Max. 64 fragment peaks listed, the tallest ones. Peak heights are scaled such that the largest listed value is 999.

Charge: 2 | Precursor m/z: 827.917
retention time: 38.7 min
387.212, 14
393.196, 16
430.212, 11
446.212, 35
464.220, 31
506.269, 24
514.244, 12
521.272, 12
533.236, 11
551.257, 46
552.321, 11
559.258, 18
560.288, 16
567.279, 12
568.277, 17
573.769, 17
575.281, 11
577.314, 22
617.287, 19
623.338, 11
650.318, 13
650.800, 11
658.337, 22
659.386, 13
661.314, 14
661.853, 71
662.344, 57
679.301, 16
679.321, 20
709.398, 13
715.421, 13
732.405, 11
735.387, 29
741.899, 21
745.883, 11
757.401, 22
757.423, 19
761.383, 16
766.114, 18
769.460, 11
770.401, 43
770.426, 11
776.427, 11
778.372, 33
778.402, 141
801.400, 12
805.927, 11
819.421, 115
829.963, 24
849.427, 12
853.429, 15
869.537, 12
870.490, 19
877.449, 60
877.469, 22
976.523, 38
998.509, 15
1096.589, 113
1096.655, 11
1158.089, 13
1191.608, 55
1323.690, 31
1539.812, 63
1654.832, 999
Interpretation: DGKYSQVVSNALDMK
P(correct): 90%
Elemental formula: C70H115N19O25S; Calculated monoisotopic mass: 1653.8032 Da; Backbone bonds with an ion: 9 of 14; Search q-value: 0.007; Measured neutral mass: 1653.819 Da; Residues whose order the peaks leave open: K3-Y4, S9-N10, L12-K15
Assignments:
y4: 506.269
y5: 577.314
y9: 976.523
y11: 1191.608
y13(2+): 741.899
y14: 1539.812
y14(2+): 770.401
b4: 464.220
b5: 551.257
b6: 679.301
b7: 778.372
b8: 877.449
b11(2+): 575.281
y5-NH3: 560.288
y14-H2O(2+): 761.383
b4-H2O: 446.212
b5-H2O: 533.236
b8-H2O(2+): 430.212
precursor: 1654.832

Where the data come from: The sample comes from Arabidopsis thaliana. Proteins were subjected to digestion with trypsin. Acquired on timsTOF Pro with CID.